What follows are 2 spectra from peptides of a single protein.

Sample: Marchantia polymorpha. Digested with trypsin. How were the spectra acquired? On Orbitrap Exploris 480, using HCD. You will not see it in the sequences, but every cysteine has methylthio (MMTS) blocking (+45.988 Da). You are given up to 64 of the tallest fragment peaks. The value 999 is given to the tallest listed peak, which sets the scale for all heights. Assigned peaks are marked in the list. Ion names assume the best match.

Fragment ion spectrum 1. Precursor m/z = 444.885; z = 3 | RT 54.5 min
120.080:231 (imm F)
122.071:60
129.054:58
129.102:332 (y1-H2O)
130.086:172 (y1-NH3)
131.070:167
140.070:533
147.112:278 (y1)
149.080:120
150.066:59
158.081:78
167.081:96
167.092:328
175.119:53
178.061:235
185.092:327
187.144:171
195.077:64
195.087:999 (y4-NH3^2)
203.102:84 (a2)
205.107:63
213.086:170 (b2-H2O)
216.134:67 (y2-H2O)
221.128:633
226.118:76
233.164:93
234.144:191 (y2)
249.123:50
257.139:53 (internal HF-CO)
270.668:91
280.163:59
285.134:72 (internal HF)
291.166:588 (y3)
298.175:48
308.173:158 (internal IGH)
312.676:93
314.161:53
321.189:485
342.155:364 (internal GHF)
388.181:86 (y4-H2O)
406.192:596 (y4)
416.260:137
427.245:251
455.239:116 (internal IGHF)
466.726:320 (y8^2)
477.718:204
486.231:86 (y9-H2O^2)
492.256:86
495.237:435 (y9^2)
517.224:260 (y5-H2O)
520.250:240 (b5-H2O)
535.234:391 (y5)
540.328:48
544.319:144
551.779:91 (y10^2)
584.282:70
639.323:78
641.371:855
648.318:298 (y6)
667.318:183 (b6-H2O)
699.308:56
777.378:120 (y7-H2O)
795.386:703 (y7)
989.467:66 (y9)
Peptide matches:
1) ETIGHFIEN[+0.9840]GSK (firm)

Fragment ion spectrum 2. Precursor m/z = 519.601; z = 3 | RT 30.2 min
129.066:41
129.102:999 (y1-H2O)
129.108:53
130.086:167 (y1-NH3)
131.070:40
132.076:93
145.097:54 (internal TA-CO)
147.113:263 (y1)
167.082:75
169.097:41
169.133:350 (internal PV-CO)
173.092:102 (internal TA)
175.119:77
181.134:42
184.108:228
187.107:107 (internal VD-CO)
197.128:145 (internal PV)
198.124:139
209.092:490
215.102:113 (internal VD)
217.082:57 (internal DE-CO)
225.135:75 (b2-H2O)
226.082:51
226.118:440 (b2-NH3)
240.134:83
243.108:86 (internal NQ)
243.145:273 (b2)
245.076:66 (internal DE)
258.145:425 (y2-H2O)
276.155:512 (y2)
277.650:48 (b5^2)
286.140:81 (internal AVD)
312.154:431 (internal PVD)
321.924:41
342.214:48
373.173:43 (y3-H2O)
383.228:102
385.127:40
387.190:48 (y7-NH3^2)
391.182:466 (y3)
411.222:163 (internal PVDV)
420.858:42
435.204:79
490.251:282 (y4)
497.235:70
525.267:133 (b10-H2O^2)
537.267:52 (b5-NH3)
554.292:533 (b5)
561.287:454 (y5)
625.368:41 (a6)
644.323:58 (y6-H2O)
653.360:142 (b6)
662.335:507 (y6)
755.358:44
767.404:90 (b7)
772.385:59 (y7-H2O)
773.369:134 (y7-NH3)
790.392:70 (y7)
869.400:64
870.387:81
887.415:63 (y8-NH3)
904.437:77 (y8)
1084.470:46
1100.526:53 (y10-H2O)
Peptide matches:
1) NKPVDVNQTAVDEK (firm)

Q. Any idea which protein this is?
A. Uncharacterized protein (AXG93_163s1270, A0A176VCA7).

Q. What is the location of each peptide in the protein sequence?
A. NKPVDVNQTAVDEK (42-55), ETIGHFIENGSK (76-87).

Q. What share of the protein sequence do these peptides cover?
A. 26 of 1384 residues; coverage 2%.